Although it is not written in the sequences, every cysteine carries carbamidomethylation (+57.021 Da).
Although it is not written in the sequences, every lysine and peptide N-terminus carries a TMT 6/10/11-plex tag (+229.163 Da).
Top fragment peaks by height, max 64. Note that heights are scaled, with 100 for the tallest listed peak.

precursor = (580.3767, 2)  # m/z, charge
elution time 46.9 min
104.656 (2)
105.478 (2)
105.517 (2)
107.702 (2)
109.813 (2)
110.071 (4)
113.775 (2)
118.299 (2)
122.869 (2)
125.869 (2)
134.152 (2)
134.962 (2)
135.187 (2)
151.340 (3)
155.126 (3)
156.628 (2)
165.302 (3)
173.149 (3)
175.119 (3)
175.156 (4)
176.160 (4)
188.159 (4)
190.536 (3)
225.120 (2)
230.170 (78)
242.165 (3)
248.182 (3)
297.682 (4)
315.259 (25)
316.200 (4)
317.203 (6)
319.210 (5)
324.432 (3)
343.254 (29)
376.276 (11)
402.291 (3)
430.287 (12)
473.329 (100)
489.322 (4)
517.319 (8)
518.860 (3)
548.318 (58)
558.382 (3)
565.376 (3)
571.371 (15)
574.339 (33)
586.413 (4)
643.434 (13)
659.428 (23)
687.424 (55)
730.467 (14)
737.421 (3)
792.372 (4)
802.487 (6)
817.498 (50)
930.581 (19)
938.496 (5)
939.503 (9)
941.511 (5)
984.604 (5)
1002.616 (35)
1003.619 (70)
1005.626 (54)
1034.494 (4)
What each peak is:
- y2, 473.329
- whole tag, 230.170
- b5, 687.424
- y6, 817.498
- b4, 574.339
- b1, 343.254
- a1, 315.259
- a5, 659.428
- p-H2O++, 571.371
- y5, 730.467
- y4, 643.434
- b2, 430.287
- y1, 376.276
- b3, 517.319
- a3, 489.322
- y3, 586.413
- a2, 402.291
Shortlist: {"LSSGLPK": "medium", "LSSGPLK": "very low"}
Precursor neutral mass: 1158.739 Da

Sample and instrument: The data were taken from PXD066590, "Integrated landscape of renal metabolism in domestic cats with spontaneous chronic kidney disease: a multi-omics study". Organism(s): Felis catus. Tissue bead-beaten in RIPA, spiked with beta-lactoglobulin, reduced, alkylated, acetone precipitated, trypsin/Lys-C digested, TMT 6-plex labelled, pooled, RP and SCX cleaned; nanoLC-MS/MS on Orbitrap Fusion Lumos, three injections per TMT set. Conditions of this sample: material: kidney medulla. The enzyme used for digestion was trypsin. The spectra were recorded on Orbitrap Fusion Lumos.